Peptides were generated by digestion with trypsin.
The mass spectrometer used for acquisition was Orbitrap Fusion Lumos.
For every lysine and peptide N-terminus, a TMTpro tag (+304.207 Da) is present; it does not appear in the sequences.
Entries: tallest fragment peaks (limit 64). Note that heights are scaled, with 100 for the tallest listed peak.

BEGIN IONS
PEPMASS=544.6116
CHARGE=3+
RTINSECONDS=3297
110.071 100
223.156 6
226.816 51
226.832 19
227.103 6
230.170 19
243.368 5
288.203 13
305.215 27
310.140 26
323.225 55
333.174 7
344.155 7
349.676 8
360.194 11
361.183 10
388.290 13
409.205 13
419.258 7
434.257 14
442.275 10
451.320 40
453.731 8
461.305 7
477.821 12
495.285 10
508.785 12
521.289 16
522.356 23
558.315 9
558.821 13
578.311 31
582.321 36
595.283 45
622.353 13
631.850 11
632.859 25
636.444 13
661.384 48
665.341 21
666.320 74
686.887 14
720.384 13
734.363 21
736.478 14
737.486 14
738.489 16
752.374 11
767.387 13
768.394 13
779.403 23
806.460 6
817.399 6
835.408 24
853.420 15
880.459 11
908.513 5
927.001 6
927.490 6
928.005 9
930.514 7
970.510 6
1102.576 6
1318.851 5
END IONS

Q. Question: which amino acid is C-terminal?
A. It is arginine (R).

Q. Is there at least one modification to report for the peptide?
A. No, none.

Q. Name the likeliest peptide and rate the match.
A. TDGSSTLASFGER (confidence 99%)

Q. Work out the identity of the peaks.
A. y3 = 361.183 | y5 = 595.283 | y6 = 666.320 | y7 = 779.403 | y8 = 880.459 | b2 = 521.289 | b3 = 578.311 | b4 = 665.341 | b5 = 752.374 | b6 = 853.420 | y3-NH3 = 344.155 | b5-H2O = 734.363 | b6-H2O = 835.408 | tag ion = 305.215

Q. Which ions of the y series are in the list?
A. y3, y5, y6, y7 and y8.

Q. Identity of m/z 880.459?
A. Assignment for m/z 880.459: y8, i.e. the last 8 residues (TLASFGER), charge 1+.

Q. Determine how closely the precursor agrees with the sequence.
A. Error +0.4 ppm vs. calculated m/z 544.6114.